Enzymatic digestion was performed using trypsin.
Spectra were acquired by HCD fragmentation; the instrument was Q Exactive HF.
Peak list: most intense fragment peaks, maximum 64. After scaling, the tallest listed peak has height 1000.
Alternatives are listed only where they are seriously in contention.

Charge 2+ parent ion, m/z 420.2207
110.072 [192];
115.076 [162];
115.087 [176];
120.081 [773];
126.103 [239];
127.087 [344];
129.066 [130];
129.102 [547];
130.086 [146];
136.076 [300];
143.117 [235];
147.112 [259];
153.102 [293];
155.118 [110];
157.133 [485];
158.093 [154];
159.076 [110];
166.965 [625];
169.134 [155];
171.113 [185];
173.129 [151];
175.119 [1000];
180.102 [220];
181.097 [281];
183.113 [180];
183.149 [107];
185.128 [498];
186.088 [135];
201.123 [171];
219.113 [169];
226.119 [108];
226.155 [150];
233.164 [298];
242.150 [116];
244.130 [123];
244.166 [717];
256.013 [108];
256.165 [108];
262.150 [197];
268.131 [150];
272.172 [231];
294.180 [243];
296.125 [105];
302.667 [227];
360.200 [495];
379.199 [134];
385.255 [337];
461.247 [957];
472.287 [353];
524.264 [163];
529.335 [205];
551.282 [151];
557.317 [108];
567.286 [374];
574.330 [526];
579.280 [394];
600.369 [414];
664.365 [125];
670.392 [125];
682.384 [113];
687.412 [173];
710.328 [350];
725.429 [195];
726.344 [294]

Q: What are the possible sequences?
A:
1) LFAETMK, confident, 98%

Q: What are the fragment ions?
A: [(120.081, "immonium F"), (129.102, "y1-H2O"), (579.280, "y5"), (233.164, "a2"), (726.344, "y6"), (147.112, "y1"), (130.086, "y1-NH3"), (379.199, "y3")]

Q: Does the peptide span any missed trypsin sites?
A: Zero missed sites.

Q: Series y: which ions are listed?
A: y1, y3, y5 and y6.